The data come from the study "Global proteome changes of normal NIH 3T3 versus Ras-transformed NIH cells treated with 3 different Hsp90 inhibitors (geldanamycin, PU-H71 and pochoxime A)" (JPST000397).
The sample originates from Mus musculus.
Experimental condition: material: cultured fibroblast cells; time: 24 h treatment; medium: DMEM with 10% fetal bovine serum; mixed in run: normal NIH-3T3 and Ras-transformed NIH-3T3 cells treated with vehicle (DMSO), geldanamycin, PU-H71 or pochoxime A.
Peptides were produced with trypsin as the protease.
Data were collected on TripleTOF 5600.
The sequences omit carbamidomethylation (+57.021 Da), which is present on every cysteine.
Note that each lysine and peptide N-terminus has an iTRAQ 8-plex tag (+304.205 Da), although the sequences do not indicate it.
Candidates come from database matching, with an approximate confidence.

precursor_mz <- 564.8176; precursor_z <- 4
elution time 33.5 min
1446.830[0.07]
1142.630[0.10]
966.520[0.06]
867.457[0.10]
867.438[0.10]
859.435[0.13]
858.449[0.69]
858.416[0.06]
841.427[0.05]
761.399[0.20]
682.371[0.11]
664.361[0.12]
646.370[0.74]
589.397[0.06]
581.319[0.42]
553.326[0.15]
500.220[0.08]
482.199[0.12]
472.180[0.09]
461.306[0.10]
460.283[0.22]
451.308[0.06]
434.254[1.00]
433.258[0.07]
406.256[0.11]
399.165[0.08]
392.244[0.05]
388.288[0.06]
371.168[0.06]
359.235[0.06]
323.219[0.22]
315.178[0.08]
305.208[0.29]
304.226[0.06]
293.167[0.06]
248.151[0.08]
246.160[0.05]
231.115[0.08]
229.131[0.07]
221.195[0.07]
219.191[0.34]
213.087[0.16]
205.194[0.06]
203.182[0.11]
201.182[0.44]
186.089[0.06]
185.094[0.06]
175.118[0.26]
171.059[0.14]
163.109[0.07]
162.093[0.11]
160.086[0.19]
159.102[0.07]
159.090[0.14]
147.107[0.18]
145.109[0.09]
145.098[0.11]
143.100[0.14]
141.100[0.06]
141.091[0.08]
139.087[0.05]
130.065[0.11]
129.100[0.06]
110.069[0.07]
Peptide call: EFTQGVKPDWTIAR (confidence 99%)
Modifications: only the fixed ones | Calculated mass: 2255.2524 Da | Protein match: m-AAA protease-interacting protein 1, mitochondrial (Maip1, Q8BHE8) | Species: Mus musculus | Precursor neutral mass: 2255.241 Da
Identified fragments:
159.09 → immonium W
175.12 → y1
185.09 → internal PD-CO
186.09 → internal QG
213.09 → internal PD
229.13 → y2-NH3
246.16 → y2
315.18 → y5-NH3++
359.24 → y3
399.17 → internal PDW
406.26 → a1
434.25 → b1
460.28 → y4
553.33 → a2
581.32 → b2
589.40 → internal GVK
646.37 → y5
664.36 → b3-H2O
682.37 → b3
761.40 → y6
841.43 → y7-NH3
858.45 → y7
867.46 → b5
966.52 → b6
1446.83 → y10